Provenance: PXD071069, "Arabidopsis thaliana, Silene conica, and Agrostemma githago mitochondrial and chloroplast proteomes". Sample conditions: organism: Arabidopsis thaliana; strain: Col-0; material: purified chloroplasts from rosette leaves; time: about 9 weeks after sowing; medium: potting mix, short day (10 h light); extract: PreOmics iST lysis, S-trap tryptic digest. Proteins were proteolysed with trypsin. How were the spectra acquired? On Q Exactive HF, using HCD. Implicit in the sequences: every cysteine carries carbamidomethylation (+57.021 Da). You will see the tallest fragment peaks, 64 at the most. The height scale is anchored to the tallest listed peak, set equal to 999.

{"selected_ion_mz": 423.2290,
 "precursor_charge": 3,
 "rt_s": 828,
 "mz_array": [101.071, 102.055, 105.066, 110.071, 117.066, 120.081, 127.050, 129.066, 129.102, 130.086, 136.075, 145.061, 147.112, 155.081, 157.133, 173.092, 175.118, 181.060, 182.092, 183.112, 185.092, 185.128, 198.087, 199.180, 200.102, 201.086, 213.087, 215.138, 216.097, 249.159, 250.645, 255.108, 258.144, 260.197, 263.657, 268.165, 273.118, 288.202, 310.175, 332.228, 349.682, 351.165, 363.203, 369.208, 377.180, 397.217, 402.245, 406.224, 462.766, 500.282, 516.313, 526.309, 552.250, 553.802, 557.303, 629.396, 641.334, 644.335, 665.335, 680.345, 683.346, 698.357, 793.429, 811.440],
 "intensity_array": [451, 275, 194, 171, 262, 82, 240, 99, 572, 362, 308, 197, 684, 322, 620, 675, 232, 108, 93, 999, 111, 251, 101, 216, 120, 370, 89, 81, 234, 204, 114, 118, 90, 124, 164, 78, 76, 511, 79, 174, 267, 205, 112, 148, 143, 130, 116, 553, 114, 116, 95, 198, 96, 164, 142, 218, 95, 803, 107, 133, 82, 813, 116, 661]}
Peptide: GSQAILGDGHGKK
Assignment confidence: 99%
PTMs: none
Formula: C53H90N18O18
Theoretical neutral mass: 1266.6680 Da
Mass error: -2.3 ppm
Intensity explained: 42%
Bond coverage: 9 of 12
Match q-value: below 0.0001
Precursor neutral mass: 1266.665 Da
Order not shown by the fragments: G1-S2, G9-H10, G11-K12
Marked peaks: y1 +K 147.112, y3 +GK 332.228, y5 +GH 526.309, y5++ 263.657, y6 +D 641.334, y7 +G 698.357, y7++ 349.682, y8 +L 811.440, y8++ 406.224, y9++ +I 462.766, b2 +GS 145.061, b3 +Q 273.118, y1-H2O 129.102, y1-NH3 130.086, y7-H2O 680.345, y8-H2O 793.429, y8-H2O++ 397.217, y11-NH3++ 553.802, b2-H2O 127.050, b3-H2O 255.108, a2 117.066, imm. Q 101.071, imm. H 110.071